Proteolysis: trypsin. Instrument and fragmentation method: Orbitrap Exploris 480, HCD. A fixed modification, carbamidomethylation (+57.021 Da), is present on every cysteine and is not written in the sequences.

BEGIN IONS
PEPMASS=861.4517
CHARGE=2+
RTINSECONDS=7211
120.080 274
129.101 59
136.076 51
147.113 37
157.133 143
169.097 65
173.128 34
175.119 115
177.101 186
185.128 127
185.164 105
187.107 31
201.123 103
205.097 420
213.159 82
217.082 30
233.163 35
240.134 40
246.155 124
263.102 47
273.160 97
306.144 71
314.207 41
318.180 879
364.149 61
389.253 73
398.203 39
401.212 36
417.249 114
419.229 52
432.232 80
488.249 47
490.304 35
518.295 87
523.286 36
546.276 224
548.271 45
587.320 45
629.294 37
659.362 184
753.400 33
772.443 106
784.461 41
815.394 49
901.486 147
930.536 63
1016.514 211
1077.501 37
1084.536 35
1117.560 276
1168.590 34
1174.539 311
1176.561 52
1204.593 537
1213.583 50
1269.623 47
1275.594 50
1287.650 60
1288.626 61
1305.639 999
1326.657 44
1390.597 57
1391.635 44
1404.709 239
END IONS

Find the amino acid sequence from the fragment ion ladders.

Precursor record: m/z 861.4517 | charge 2+ | neutral mass 1720.889 Da.

y series, C-terminal residue first, counted from water plus a proton (19.018):
y1 175.119: +156.101 = R
y2 246.155: +71.036 = A
y3 432.232: +186.077 = W
y4 546.276: +114.044 = N
y5 659.362: +113.086 = L/I
y6 772.443: +113.081 = L/I
y7 901.486: +129.043 = E
y8 1016.514: +115.028 = D
y9 1117.560: +101.046 = T
y10 1204.593: +87.033 = S
y11 1305.639: +101.046 = T
y12 1404.709: +99.070 = V
Final y -> MH+: 317.19 = residues not identified by this step

b ladder (N-terminus first), start = proton (1.007):
b2 205.097: +204.090 = a gap consistent with F + G
b3 318.180: +113.083 = L/I
b4 417.249: +99.069 = V
b5 518.295: +101.046 = T

Result: [204.090]LVTSTDELLNWAR, incomplete where a mass is shown. Each L may be isoleucine.

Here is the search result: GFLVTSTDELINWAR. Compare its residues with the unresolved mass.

204.090: GF, 204.090 by calculation
The peptide's calculated mass is 1720.878 Da.

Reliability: 0.90
Ion assignments: 1305.639 y11 | 318.180 b3 | 1204.593 y10 | 205.097 b2 | 1117.560 y9 | 120.080 immonium F | 1404.709 y12 | 546.276 y4 | 1016.514 y8 | 177.101 a2 | 659.362 y5 | 901.486 y7 | 246.155 y2 | 175.119 y1 | 417.249 b4 | 772.443 y6 | 185.164 internal LV-CO | 201.123 internal VT | 518.295 b5 | 213.159 internal LV | 432.232 y3 | 389.253 a4 | 587.320 b6-H2O | 314.207 internal LVT | 490.304 a5 | 173.128 internal VT-CO | 217.082 internal TD
Further peaks fit a co-eluting peptide: ALFDTPFDYESFAAK [z=2] - 147.113 y1 | 185.128 b2 | 523.286 y5 | 548.271 b5 | 815.394 y7 | 1174.539 y10